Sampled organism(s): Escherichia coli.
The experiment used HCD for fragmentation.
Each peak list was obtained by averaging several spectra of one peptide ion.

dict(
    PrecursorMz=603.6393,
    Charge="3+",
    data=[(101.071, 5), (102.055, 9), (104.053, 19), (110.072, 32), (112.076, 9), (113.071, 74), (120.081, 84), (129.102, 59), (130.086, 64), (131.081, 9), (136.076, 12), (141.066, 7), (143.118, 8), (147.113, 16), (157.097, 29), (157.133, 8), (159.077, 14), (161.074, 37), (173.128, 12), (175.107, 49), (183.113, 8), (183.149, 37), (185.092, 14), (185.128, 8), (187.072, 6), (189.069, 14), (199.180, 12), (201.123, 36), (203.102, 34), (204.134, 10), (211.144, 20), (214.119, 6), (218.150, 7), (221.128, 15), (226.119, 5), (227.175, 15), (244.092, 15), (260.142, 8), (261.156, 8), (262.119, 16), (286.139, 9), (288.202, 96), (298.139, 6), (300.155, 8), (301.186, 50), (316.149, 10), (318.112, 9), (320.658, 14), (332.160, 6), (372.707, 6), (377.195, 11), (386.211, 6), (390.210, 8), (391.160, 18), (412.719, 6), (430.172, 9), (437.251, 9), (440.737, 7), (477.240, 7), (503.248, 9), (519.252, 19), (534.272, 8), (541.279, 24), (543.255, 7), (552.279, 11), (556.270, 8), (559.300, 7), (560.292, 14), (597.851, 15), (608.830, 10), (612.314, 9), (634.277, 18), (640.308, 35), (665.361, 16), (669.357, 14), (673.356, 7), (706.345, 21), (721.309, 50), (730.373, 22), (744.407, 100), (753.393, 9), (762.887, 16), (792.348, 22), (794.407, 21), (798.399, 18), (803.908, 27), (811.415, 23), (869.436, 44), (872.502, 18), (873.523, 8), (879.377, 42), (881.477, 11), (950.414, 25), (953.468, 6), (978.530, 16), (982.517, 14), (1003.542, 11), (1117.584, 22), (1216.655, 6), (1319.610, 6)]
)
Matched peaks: y2 (288.202) | y4 (534.272) | y6 (744.407) | y6^2 (372.707) | y7 (872.502) | y8 (1003.542) | y9 (1117.584) | y9^2 (559.300) | y10 (1216.655) | y10^2 (608.830) | y11^2 (673.356) | y12^2 (730.373) | y13^2 (803.908) | b2 (203.102) | b2-H2O (185.092) | b3-H2O (332.160) | a2 (175.107) | int. FNE (391.160) | immonium E (102.055) | immonium M (104.053) | immonium F (120.081)
Sequences that fit:
  TTFNEVNMKPIMDLR (confident)
PTMs: none
Intensity explained: 30%
Bond coverage: 10 of 14
From protein: Dihydrolipoyllysine-residue succinyltransferase component of 2-oxoglutarate dehydrogenase complex (sucB, P0AFG6)
Order taken from the database: P10-I11, M12-D13, L14-R15